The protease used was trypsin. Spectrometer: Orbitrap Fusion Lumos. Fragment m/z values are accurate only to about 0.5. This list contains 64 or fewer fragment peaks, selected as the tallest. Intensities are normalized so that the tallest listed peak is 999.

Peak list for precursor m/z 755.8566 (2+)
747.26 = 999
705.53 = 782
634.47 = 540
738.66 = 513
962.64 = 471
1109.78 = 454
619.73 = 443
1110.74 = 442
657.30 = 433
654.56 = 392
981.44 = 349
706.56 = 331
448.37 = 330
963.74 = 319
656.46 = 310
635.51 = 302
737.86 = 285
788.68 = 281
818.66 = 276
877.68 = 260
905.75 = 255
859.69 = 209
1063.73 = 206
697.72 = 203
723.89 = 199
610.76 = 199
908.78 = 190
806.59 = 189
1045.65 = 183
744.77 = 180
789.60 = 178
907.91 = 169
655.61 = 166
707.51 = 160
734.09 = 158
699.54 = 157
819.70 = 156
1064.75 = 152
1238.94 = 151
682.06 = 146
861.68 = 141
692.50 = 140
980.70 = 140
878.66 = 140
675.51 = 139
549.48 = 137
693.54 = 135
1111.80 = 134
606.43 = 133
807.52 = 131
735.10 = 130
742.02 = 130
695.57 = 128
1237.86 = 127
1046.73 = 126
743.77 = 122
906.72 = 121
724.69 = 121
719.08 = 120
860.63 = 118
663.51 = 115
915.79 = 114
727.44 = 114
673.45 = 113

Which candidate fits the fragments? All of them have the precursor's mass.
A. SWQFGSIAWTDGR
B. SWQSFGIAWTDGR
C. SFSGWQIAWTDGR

A

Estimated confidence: 0.99
Fragment assignments:
y4 448.37
y5 +W 634.47
y6 +A 705.53
y7 +I 818.66
y8 +S 905.75
y9 +G 962.64
y10 +F 1109.78
y11 +Q 1237.86
y11(2+) 619.73
b4 549.48
b5 +G 606.43
b7 +SI 806.59
b8 +A 877.68
b9 +W 1063.73
b6-H2O 675.51
b8-H2O 859.69
b9-H2O 1045.65
p-H2O(2+) 747.26
y6 iso1 706.56
y7 iso1 819.70
b8 iso1 878.66
y8 iso1 906.72
y9 iso1 963.74
b9-H2O iso1 1046.73
b9 iso1 1064.75